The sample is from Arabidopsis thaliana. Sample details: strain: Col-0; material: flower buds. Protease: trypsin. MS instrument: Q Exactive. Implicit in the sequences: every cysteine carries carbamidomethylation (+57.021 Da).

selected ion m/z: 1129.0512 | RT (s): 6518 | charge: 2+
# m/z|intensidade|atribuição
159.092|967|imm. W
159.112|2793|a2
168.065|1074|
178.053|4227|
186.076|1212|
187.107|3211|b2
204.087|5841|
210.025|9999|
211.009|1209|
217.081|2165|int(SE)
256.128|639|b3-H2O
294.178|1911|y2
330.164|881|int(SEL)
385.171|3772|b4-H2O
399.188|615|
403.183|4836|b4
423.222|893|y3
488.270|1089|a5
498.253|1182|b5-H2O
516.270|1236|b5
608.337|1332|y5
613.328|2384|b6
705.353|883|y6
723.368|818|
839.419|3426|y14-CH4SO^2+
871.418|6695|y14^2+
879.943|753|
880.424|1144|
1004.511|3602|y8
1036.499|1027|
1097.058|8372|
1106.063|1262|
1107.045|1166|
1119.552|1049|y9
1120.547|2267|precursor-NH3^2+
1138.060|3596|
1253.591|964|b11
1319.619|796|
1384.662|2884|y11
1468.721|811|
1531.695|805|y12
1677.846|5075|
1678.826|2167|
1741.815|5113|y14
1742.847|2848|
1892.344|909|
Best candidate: SVSELPIM[Oxidation]HQDWLN[Ammonia-loss]GKEFK (prob. 0.75)